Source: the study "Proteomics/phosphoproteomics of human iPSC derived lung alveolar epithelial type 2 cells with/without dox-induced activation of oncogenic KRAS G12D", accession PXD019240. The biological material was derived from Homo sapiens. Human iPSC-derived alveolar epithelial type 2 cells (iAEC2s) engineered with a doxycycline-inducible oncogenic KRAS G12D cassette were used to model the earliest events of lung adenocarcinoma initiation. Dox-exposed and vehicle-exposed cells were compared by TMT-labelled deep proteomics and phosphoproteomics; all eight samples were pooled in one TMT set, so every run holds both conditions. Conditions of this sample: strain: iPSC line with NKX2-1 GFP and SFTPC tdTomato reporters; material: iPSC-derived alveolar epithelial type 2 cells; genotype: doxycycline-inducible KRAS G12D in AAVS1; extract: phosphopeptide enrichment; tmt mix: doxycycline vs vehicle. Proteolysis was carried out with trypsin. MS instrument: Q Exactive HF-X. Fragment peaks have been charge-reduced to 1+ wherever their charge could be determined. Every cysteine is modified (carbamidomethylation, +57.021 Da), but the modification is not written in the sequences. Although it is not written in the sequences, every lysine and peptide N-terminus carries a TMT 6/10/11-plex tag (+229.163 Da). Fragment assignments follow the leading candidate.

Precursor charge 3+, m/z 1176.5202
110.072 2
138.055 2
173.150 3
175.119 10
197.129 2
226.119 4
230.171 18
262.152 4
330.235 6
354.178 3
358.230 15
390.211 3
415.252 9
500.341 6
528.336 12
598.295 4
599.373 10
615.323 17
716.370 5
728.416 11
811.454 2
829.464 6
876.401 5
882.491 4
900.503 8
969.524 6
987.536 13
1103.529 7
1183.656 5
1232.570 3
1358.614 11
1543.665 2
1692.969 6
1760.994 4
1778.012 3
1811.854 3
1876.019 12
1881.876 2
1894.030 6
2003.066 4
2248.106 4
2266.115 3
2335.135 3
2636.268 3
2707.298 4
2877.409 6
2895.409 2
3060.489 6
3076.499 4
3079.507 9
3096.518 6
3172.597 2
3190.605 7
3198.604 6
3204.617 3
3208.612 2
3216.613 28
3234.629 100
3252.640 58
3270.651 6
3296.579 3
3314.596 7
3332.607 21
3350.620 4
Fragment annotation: 230.171 = tag ion, 615.323 = y5, 358.230 = b1, 987.536 = b8, 528.336 = b3, 728.416 = b5, 1358.614 = y12-H3PO4, 175.119 = y1, 599.373 = b4, 415.252 = b2, 900.503 = b7, 1103.529 = y9, 330.235 = a1, 829.464 = b6, 969.524 = b8-H2O, 500.341 = a3, 716.370 = y6, 876.401 = y7, 1183.656 = b10, 882.491 = b7-H2O, 598.295 = y5-NH3, 262.152 = y2, 1232.570 = y10, 354.178 = internal-PQQ, 390.211 = y3, 811.454 = b6-H2O
ID: QGLAETASPVAVS[+79.9663]LRS[+79.9663]DGS[+79.9663]ENLCTPQQSR (85%)
PTMs: phosphorylation on S13, phosphorylation on S16 and phosphorylation on S19; Intensity explained: 37%; Bonds covered: 17 of 28; Source protein: Pericentriolar material 1 protein (PCM1, Q15154); Protein's organism: Homo sapiens; Stretches of unproven order: P9-V10, A11-S19, N21-L22, P25-Q26